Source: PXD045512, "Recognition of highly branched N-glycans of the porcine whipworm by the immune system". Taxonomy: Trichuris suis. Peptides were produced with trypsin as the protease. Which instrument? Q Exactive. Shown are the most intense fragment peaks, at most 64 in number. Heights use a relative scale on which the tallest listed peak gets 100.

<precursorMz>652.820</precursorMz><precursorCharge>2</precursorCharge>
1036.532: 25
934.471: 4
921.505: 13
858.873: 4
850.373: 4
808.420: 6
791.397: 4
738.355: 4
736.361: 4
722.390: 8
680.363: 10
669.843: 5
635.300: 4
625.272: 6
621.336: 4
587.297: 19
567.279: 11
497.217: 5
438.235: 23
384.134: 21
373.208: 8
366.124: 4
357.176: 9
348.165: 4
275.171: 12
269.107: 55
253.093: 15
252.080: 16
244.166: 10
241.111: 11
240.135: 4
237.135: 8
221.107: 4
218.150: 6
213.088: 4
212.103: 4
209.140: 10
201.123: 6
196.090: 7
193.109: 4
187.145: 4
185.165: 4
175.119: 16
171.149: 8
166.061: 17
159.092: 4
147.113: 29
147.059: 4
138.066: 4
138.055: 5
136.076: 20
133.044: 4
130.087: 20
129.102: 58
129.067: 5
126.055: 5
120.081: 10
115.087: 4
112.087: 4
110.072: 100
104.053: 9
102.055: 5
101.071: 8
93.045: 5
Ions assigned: 101.071 (Q immonium), 102.055 (E immonium), 104.053 (M immonium), 110.072 (H immonium), 129.067 (internal GA), 129.102 (y1-18), 130.087 (y1-17), 136.076 (Y immonium), 147.113 (y1), 201.123 (y2-17), 218.150 (y2), 241.111 (a2), 253.093 (internal HD), 269.107 (b2), 275.171 (y3), 357.176 (internal DLQ), 366.124 (b3-18), 384.134 (b3), 438.235 (y4), 497.217 (b4), 567.279 (y5), 587.297 (y10(2+)), 625.272 (b5), 680.363 (y6), 738.355 (b6), 791.397 (y7-17), 808.420 (y7), 850.373 (b7-17), 921.505 (y8), 1036.532 (y9)
Leading candidate: MHDLQIEYGAK (99%)
Mods: none
Molecular formula: C57H89N15O18S
Matched intensity: 71%
Bond coverage: 10 of 10
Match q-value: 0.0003
Precursor neutral mass: 1303.625 Da
Order not fixed by the main ion series: none